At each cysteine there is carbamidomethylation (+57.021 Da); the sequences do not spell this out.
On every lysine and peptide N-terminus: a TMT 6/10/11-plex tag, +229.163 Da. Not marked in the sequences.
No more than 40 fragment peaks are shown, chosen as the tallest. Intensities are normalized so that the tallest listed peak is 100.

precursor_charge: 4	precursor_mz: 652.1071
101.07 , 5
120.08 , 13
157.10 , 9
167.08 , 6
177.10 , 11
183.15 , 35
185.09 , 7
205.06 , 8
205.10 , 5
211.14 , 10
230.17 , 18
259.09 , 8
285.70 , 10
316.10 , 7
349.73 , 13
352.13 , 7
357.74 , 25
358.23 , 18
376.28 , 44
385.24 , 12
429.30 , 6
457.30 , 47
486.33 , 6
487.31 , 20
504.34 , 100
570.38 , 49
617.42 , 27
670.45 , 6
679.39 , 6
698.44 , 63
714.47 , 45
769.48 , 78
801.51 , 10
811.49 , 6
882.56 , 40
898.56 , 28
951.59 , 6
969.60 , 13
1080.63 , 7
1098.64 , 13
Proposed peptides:
1. QVLQALSEM[Oxidation]GFEEPSPIQK (99%)
Modifications: oxidation on M9
Formula: C110[13C]8H191N25[15N]2O36S
Monoisotopic mass: 2604.3875 Da
Intensity explained: 94%
Bonds covered: 14 of 18
Protein: ATP-dependent RNA helicase CshA (Dhaf_3118, B8G080)
Measured neutral mass: 2604.399 Da
Residues whose order the peaks leave open: M9-E13
Interpreted peaks: y2 = 504.34, b5 = 769.48, b4 = 698.44, b3 = 570.38, b2 = 457.30, y4 = 714.47, y1 = 376.28, b6 = 882.56, internal PI-CO = 183.15, y6 = 898.56, y3 = 617.42, y4²⁺ = 357.74, y2-NH3 = 487.31, b1 = 358.23, intact tag = 230.17, b7 = 969.60, b8 = 1098.64, F immonium = 120.08, internal GF-CO = 177.10, internal PI = 211.14, y5 = 801.51, internal PS-CO = 157.10, internal M[Oxidation]G = 205.06, internal EE = 259.09, internal M[Oxidation]GF = 352.13, internal PS = 185.09, b8-H2O = 1080.63, a4 = 670.45, y2-H2O = 486.33, b7-H2O = 951.59, a2 = 429.30, internal PS-H2O = 167.08, internal GF = 205.10, Q immonium = 101.07

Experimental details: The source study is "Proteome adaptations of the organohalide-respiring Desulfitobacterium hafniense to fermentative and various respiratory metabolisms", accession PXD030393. The sample derives from Desulfitobacterium hafniense DCB-2. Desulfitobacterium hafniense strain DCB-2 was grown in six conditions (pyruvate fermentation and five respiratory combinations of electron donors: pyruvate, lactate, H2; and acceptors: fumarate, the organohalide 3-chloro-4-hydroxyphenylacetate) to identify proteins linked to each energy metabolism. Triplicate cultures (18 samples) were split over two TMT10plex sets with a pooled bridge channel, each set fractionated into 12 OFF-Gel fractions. The sample: strain: DCB-2; material: cells; extract: OFF-Gel peptide fraction; fraction: 01. Digestion protease: trypsin. MS2 spectra: HCD, acquired on Orbitrap Fusion Lumos.